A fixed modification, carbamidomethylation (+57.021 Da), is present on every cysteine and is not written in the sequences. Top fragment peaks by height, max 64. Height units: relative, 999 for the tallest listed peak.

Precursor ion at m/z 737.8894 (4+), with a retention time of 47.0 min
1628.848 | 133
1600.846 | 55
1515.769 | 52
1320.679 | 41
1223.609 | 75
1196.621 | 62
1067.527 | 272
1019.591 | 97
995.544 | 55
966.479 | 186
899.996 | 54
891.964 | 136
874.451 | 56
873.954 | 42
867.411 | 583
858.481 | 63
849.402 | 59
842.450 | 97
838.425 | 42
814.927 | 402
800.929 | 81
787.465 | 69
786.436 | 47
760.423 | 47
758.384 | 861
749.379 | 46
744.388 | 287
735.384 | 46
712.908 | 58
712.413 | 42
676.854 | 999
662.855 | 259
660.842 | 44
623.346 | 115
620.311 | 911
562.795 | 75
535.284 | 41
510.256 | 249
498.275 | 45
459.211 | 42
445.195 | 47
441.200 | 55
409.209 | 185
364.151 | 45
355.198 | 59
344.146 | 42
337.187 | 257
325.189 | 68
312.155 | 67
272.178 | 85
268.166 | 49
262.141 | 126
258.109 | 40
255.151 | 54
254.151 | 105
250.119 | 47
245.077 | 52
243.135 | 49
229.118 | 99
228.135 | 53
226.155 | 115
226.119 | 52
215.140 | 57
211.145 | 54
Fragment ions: 211.145 is LP internal, 215.140 is IT internal, 228.135 is b2, 229.118 is DL internal, 245.077 is ED internal, 254.151 is PGV internal, 262.141 is y2, 268.166 is LPG internal, 344.146 is VED internal, 355.198 is PGVT internal, 364.151 is TFD internal, 409.209 is y3, 445.195 is TVED internal, 459.211 is EDIT internal, 498.275 is b8 2+, 510.256 is y4, 562.795 is b9 2+, 620.311 is b10 2+, 623.346 is y5, 660.842 is y12 2+, 676.854 is b11 2+, 749.379 is b12-H2O 2+, 758.384 is b12 2+, 814.927 is b13 2+, 849.402 is y7-H2O, 858.481 is b7, 867.411 is y7, 891.964 is b15 2+, 966.479 is y8, 995.544 is b8, 1067.527 is y9, 1223.609 is y11, 1320.679 is y12, 1515.769 is b12, 1600.846 is a13, 1628.848 is b13
Top hit: NLLRPYTHEDLYLPGVTVEDITFDK, 0.99
PTMs: none | Bond coverage: 17 of 24 | Residues the ladder does not order: N1-L2, L3-T7, E19-D20, D24-K25

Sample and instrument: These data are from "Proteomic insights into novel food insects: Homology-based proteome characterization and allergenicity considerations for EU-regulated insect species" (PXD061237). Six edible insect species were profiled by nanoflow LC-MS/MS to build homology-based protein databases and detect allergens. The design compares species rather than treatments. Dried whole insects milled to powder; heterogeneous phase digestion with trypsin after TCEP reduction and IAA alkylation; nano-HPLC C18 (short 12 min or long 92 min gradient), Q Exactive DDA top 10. Sample conditions: material: dried whole insect powder. Cleavage enzyme: trypsin. Spectrometer: Q Exactive HF.